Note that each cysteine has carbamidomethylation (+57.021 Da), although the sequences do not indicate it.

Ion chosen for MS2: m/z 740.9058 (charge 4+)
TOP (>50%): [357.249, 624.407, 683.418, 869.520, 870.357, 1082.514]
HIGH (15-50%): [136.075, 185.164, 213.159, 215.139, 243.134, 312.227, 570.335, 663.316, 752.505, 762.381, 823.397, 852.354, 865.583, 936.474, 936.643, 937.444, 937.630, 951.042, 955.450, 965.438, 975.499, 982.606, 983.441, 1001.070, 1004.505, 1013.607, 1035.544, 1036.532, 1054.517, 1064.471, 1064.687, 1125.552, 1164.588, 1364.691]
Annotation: 357.25 y3, 624.41 y6, 752.51 y7, 865.58 y8, 1064.69 y10, 870.36 b7, 983.44 b8, 1082.51 b9, 852.35 b7-H2O, 965.44 b8-H2O, 955.45 a8, 1054.52 a9, 136.08 Imm-Y
Sequence: EAQEIYNIVLEAETSAIQAIKPGIPLK with a sodium ion in place of a proton (+21.982 Da); the site is not settled
Estimated confidence: tentative, 40%

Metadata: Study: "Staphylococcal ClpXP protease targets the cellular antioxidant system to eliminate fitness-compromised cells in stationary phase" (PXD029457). The sample comes from Staphylococcus aureus. The proteins underwent trypsin digestion. These spectra were measured on Orbitrap Fusion Lumos.